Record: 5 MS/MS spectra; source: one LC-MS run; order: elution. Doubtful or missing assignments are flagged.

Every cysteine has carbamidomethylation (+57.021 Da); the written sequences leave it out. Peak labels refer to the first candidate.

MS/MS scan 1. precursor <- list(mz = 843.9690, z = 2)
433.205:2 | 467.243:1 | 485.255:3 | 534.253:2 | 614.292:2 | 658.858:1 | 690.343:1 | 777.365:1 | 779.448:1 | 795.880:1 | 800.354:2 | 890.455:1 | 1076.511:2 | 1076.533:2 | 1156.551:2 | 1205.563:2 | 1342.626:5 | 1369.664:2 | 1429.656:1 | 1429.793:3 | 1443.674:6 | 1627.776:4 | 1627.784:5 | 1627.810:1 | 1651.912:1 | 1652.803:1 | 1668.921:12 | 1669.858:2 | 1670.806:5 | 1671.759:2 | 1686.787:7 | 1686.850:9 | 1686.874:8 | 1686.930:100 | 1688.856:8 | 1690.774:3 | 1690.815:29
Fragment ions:
mz,ion
658.858,y11++
779.448,y13++
1429.793,y12+
1686.930,p+
ID: EKLDKEENITLNLK 0.60 / none of these 0.40

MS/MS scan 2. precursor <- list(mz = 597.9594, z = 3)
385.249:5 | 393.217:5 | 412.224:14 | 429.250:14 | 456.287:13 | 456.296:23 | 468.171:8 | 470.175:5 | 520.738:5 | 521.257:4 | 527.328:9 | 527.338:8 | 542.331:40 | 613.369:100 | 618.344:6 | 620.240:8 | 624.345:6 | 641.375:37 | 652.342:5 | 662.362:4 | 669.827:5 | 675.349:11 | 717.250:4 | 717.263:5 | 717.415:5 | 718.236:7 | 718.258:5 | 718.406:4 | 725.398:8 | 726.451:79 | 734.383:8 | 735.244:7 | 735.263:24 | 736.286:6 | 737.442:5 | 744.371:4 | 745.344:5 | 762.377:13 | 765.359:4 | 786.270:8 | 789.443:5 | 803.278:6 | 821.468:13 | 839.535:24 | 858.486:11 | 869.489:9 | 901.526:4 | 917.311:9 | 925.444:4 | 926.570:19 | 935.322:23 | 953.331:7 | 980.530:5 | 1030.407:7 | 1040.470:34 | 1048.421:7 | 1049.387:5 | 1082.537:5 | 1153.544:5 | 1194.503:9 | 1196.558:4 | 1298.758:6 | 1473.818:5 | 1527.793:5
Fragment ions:
mz,ion
412.224,y4-NH3+
429.250,y4+
542.331,y5+
613.369,y6+
620.240,b6+
717.250,b7-H2O+
718.236,b7-NH3+
726.451,y7+
735.263,b7+
839.535,y8+
926.570,y9+
935.322,b9-H2O+
953.331,b9+
1049.387,b10-NH3+
ID: MTNASDDMSLLAIQGPK 0.99
Matched intensity: 48%; Cleavages seen: 8 of 16; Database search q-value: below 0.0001; Protein match: Aminomethyltransferase (gcvT, A0A3M7LE30); Stretches of unproven order: M1-D6, Q14-K17

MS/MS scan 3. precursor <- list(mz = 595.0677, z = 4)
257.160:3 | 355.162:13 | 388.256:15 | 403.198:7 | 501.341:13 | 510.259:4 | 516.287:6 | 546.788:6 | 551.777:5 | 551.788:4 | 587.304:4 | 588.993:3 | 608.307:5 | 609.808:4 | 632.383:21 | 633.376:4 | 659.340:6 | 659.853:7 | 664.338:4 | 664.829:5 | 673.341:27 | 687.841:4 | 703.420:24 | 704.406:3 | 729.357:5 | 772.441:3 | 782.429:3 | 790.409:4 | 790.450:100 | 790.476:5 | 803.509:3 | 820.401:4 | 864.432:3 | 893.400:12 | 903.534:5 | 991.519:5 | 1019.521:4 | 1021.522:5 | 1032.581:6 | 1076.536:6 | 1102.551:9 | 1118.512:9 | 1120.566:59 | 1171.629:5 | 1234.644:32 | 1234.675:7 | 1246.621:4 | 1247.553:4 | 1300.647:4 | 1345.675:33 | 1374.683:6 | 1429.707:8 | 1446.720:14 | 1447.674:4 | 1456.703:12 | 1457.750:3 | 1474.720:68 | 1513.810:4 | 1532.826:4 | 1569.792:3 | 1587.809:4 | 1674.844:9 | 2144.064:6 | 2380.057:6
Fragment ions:
mz,ion
257.160,y2-H2O+
355.162,int(PQE)
388.256,y3+
501.341,y4+
510.259,b8++
551.777,b9-H2O++
632.383,y5+
664.338,b11-H2O++
664.829,b11-NH3++
673.341,b11++
703.420,y6+
729.357,b12-NH3++
772.441,y7-H2O+
790.450,y7+
864.432,b15-H2O++
903.534,y8+
991.519,a8+
1019.521,b8+
1032.581,y9+
1102.551,b9-H2O+
1120.566,b9+
1345.675,b11+
1446.720,a12+
1456.703,b12-H2O+
1474.720,b12+
1569.792,b13-H2O+
1587.809,b13+
1674.844,b14+
ID: VKIDDREYTPQEISAMILQK 0.90
Matched intensity: 69%; Cleavages seen: 9 of 19; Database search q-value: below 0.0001; Protein match: Chaperone protein DnaK (dnaK, A0A3M7LBM4); Stretches of unproven order: V1-Y8, P10-Q11, L18-K20

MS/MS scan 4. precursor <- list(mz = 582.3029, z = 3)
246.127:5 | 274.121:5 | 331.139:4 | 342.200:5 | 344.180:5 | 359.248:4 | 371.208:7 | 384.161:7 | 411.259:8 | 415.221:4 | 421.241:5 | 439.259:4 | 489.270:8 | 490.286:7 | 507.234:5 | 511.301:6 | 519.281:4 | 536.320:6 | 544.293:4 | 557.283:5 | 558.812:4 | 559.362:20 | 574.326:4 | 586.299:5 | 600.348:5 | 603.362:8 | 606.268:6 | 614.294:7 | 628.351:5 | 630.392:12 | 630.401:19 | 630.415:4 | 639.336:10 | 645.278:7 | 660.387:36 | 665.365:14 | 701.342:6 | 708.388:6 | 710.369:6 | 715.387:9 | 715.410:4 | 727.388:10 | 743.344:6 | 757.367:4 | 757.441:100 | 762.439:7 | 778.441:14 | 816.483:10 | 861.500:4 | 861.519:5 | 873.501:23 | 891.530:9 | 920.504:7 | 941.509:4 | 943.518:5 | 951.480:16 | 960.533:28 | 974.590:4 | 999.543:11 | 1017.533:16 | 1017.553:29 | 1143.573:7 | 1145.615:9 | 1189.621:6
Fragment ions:
mz,ion
344.180,b3+
415.221,int(TLAE)
439.259,b4-H2O+
490.286,y4+
603.362,y5+
639.336,b6-H2O+
660.387,y6+
710.369,b7-H2O+
757.441,y7+
1017.533,y9+
ID: EITLAEAEMPGLMAIR 0.90
Matched intensity: 31%; Cleavages seen: 6 of 15; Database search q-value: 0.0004; Protein match: Adenosylhomocysteinase (ahcY, A0A3M7TG64); Stretches of unproven order: E1-T3, L4-A7, E8-M9, M13-R16
Looks chimeric with: FGSGWAWLIK (2+, m/z 582.81): y4+ 559.362, b6+ 606.268, y5+ 630.401, y6+ 816.483, y7+ 873.501, y8+ 960.533, y9+ 1017.553

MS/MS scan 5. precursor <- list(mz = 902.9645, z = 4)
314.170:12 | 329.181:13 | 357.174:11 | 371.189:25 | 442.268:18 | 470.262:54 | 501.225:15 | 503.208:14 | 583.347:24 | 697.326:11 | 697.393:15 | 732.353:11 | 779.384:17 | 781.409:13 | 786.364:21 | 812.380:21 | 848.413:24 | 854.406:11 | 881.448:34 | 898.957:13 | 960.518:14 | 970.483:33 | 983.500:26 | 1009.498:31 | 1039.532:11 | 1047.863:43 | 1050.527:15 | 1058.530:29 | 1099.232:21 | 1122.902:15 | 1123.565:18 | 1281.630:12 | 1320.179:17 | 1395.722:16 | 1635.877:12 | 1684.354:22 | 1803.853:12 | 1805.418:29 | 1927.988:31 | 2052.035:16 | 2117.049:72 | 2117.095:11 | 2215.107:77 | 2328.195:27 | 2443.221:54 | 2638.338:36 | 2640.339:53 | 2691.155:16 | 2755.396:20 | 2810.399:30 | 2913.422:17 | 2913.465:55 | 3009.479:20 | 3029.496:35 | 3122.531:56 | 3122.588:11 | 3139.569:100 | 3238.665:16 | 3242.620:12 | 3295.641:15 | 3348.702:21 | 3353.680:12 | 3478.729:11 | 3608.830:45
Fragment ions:
mz,ion
314.170,b3+
329.181,int(INT)
357.174,int(EAGV)
371.189,b4+
442.268,a5+
470.262,b5+
583.347,b6+
697.393,b7+
781.409,b8-NH3+
970.483,b10+
983.500,y8+
1009.498,y28+++
1050.527,b11-NH3+
1058.530,y19++
1099.232,y31+++
1122.902,y32+++
1281.630,b13+
1320.179,y24++
1927.988,y17+
2052.035,y19-CH4SO+
2215.107,y20+
2328.195,y21+
2443.221,y22+
3009.479,y28-NH3+
3122.531,y29-NH3+
3139.569,y29+
3238.665,y30+
3242.620,b32-CH4SO+
3295.641,y31+
3348.702,y32-H2O+
3478.729,y33-NH3+
3608.830,p+
ID: IEAGVINTGDPVDIVGMGDEKLTSTITGVEM[Oxidation]FRK 0.90
Matched intensity: 55%; Cleavages seen: 13 of 33; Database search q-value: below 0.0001; Protein match: Elongation factor Tu (tuf, A0A3M7TJ53); Stretches of unproven order: I1-E2, T8-D10, P11-V12, G16-M17, G18-I26, T27-K34

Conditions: Sample species: Chryseobacterium nematophagum. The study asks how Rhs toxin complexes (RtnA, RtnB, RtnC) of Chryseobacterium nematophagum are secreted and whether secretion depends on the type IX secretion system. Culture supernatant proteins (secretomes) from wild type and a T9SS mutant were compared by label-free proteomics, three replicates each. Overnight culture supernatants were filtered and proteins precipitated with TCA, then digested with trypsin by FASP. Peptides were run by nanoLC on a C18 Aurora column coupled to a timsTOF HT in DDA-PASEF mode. The sample: material: culture supernatant (secreted proteins); time: overnight culture; extract: TCA precipitation. Peptides were produced with trypsin as the protease. Note that the instrument was timsTOF HT.